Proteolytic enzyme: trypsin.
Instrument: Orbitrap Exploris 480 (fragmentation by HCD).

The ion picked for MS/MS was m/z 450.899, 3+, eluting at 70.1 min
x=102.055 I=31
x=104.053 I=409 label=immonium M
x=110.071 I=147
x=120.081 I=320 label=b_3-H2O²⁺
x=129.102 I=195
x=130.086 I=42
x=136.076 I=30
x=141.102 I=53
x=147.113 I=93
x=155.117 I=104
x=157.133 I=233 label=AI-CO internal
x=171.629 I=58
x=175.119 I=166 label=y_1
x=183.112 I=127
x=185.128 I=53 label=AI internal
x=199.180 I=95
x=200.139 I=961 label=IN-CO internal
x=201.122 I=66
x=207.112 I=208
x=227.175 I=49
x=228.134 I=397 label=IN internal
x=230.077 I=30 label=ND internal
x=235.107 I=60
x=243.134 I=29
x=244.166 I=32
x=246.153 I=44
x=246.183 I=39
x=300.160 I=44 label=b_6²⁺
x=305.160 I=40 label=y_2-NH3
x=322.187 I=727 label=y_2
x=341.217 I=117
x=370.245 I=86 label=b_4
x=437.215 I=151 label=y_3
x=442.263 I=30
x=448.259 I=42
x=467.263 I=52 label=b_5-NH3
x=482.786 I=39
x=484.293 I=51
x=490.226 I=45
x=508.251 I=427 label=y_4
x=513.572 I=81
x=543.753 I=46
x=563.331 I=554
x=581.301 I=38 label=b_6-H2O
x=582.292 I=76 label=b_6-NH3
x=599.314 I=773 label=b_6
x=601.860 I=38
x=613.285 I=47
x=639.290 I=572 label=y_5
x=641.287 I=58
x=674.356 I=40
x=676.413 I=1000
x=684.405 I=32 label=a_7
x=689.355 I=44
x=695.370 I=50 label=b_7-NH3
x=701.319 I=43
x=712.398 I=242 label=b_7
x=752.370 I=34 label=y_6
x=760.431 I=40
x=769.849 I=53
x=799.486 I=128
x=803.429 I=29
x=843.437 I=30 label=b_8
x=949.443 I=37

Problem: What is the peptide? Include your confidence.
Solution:
  KGAINDLMADFR, probability 99%

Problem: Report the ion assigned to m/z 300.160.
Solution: The peak at m/z 300.160 belongs to b_6²⁺, i.e. the first 6 residues (KGAIND), charge 2+.

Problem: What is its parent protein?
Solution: Phenylalanine--tRNA ligase alpha subunit (pheS, Q8A756, Bacteroides thetaiotaomicron), residues 34 to 45; it is shared, with other genes numbering 2.

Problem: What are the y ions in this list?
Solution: y1, y2, y3, y4, y5 and y6.